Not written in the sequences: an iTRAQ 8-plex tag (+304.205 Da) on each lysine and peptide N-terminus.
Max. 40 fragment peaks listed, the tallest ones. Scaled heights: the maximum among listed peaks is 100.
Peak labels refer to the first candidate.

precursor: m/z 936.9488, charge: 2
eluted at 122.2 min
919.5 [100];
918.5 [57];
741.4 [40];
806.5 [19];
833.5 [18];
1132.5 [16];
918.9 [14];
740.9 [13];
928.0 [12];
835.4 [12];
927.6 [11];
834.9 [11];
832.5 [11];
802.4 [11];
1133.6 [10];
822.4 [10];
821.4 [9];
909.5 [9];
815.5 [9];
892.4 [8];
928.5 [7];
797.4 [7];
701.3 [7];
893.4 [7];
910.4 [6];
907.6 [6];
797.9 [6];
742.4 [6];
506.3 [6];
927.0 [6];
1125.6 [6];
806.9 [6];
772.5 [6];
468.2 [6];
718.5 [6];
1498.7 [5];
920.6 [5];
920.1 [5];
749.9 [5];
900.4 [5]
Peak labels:
mz,ion
1132.5,y12
468.2,b1 +Y
741.4,b4 +DSA
909.5,b6 +PA
1125.6,b8 +TD
1498.7,b13
821.4,b5-NH3
892.4,b6-NH3
928.0,prec-H2O^2
742.4,b4 iso1
910.4,b6 iso1
1133.6,y12 iso1
Rank 1: YDSAPATDGSGTALGW (90%)
Modifications: only the fixed ones
Molecular formula: C75[13C]7H121N20[15N]O29
Share of listed intensity explained: 26%
Backbone bonds with an ion: 5 of 15
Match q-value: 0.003
Protein: Streptavidin (P22629)
Protein positions: 84-99
Precursor neutral mass: 1871.883 Da
Residues the ladder does not order: D2-A4, P5-A6, T7-D8, G9-A13, L14-W16

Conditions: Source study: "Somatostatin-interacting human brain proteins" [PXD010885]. Sampled organism(s): Homo sapiens. Conditions of this sample: material: brain frontal lobe extract; clinical group: non-dementia postmortem; extract: streptavidin affinity capture eluate with biotinylated somatostatin peptide baits; mixed baits: SST28, SST14, SST14Δ7–10 control. Digestion of the proteins employed trypsin. Tandem mass spectra were obtained on Orbitrap Fusion ETD by means of CID fragmentation. Low-resolution MS/MS; allow 0.5 m/z on fragment masses.